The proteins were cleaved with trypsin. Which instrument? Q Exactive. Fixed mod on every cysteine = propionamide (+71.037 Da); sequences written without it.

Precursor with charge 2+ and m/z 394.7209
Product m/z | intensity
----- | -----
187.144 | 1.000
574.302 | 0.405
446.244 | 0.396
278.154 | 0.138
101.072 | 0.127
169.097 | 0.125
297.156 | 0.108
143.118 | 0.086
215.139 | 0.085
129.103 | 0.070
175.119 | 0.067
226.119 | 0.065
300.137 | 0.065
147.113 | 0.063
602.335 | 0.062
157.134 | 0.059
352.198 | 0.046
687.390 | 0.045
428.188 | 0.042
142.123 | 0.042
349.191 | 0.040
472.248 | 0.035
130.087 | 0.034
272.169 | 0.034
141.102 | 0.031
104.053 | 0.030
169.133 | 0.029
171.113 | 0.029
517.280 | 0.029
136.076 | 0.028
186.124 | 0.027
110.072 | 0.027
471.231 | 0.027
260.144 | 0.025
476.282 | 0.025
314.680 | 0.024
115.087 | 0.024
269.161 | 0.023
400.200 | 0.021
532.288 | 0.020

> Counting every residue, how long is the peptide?
It contains 8 residues.

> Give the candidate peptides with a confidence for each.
{"TLGAPAMK": "99%"}

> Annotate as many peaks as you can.
immonium M	104.053
y1-H2O	129.103
y1-NH3	130.087
AP-CO internal	141.102
LG-CO internal	143.118
y1	147.113
AP internal	169.097
LG internal	171.113
a2	187.144
b2	215.139
GAP internal	226.119
y2-H2O	260.144
y2	278.154
GAPA internal	297.156
PAM internal	300.137
y3	349.191
y4	446.244
y5	517.280
y6	574.302
y7	687.390

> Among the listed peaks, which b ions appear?
b2.

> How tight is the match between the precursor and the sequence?
Against the calculated m/z of 394.7204, the error is +1.3 ppm.